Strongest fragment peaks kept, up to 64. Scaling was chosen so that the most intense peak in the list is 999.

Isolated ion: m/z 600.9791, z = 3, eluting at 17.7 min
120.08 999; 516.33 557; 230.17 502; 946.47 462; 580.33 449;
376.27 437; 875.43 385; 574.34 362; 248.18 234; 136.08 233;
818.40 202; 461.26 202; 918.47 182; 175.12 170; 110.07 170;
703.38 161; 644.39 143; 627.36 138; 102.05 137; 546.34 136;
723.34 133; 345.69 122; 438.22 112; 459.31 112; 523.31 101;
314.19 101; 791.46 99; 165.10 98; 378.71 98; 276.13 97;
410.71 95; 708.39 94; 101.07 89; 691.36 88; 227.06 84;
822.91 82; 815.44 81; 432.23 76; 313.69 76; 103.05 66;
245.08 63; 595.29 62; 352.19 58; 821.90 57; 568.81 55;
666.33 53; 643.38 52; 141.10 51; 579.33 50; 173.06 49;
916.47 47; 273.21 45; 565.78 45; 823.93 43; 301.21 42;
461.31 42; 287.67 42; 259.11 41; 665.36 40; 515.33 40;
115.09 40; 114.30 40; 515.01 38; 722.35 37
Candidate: [TMT6plex]-SSGIEN[Deamidated]GAFQGM[Oxidation]K[TMT6plex] (confidence 99%)
Modifications: a TMT 6/10/11-plex tag on the N-terminus, deamidation on N6, oxidation on M12 and a TMT 6/10/11-plex tag on K13; Precursor error: +1.4 ppm; Bond coverage: 10 of 12; Protein's organism: Gallus gallus; Residues the ladder does not order: S1-G3
Matched peaks: 101.07 = Q immonium, 102.05 = E immonium, 120.08 = F immonium, 173.06 = N[Deamidated]G internal, 227.06 = EN[Deamidated]-18 internal, 230.17 = cleaved tag, 245.08 = EN[Deamidated] internal, 276.13 = FQ internal, 376.27 = y1, 459.31 = y2-64, 461.26 = b3, 516.33 = y3-64, 523.31 = y2, 546.34 = a4, 574.34 = b4, 580.33 = y3, 595.29 = parent-17(3+), 644.39 = y4-64, 691.36 = y4-17, 703.38 = b5, 708.39 = y4, 791.46 = y5-64, 818.40 = b6, 875.43 = b7, 918.47 = a8, 946.47 = b8

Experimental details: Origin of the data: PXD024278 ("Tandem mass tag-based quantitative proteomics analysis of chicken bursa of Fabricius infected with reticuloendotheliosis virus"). Sample from Gallus gallus. Sample conditions: strain: specific-pathogen-free chicken; material: bursa of Fabricius; fraction: 8. Proteins were cut into peptides with trypsin. Spectra were acquired by HCD fragmentation; the instrument was Q Exactive Plus.